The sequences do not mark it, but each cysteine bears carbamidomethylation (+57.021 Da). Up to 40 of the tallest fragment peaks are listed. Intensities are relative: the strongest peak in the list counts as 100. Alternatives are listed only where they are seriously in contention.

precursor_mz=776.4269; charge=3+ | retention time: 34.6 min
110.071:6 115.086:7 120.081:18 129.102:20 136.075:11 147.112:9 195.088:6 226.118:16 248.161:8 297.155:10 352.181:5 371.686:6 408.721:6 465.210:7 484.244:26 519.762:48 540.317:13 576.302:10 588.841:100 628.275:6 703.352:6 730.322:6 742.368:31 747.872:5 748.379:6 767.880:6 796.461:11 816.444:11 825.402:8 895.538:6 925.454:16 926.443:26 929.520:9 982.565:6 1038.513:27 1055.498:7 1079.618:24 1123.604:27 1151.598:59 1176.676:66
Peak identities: 147.112 y1 +K | 248.161 y2 +T | 796.461 y8 | 895.538 y9 +V | 982.565 y10 +S | 1079.618 y11 +P | 540.317 y11^2+ | 1176.676 y12 +P | 588.841 y12^2+ | 742.368 b7 | 371.686 b7^2+ | 484.244 b9^2+ +PQ | 1038.513 b10 +A | 519.762 b10^2+ | 1151.598 b11 +L | 576.302 b11^2+ | 129.102 y1-18 | 1123.604 a11 | 195.088 internal GH | 226.118 internal PQ | 297.155 internal PQA | 110.071 imm H
Top candidate: ARPGSLCPQALPPSVGAGHLITK, probability 90%
PTMs: only the fixed ones | Calculated mass: 2326.2580 Da | Precursor mass error: +0.4 ppm | Matched intensity: 76% | Bonds covered: 10 of 22 | Precursor neutral mass: 2326.259 Da | Order taken from the database: A1-C7, P8-Q9, G16-I21

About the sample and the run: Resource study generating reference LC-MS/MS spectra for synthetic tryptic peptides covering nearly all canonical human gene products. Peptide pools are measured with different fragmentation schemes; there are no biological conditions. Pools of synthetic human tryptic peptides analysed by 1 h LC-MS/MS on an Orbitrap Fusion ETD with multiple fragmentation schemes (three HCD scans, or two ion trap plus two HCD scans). Sample conditions: run type: standard. Dissociation method: HCD. No biological sample was used; the peptides were synthesised.